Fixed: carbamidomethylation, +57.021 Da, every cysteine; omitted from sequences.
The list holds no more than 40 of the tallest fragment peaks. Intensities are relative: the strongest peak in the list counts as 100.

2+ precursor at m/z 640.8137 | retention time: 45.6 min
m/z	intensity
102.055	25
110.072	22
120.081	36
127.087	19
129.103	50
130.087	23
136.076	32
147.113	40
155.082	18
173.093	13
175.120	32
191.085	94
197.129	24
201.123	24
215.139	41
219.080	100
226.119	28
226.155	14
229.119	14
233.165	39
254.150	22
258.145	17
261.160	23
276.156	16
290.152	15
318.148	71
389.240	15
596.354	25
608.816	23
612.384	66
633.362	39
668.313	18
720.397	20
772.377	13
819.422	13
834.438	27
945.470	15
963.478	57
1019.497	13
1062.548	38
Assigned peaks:
  147.11 y1 +K
  276.16 y2 +E
  389.24 y3 +L
  633.36 y5 +PF
  720.40 y6 +S
  834.44 y7 +N
  963.48 y8 +E
  1062.55 y9 +V
  219.08 b2 +M[+15.9949]A
  318.15 b3 +V
  129.10 y1-H2O
  130.09 y1-NH3
  258.15 y2-H2O
  945.47 y8-H2O
  155.08 b2-CH4SO
  254.15 b3-CH4SO
  191.09 a2
  290.15 a3
  608.82 parent-CH4SO 2+
  201.12 internal-VE-CO
  229.12 internal-VE
  233.17 internal-FL-CO
  261.16 internal-FL
  102.06 immonium E
  120.08 immonium F
Proposed peptide: M[+15.9949]AVENSPFLEK [confident, 99%]
Modified residues: oxidation on M1; Monoisotopic mass: 1279.6118 Da; Cleavages seen: 8 of 10; Protein match: Heat shock protein 90 (HSP2, D7FJU9); Protein's organism: Ectocarpus siliculosus; Stretches of unproven order: M1-A2, P7-F8

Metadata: The biological material was derived from Ectocarpus siliculosus. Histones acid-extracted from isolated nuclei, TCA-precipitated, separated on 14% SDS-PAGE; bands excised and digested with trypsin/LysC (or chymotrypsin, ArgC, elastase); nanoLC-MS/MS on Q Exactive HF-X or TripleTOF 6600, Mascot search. Sample details: strain: Ec32; material: histones from isolated nuclei; extract: acid-extracted histones, SDS-PAGE gel band, protease digest. The proteins were cleaved with trypsin. Recorded with HCD fragmentation (instrument: Q Exactive HF-X).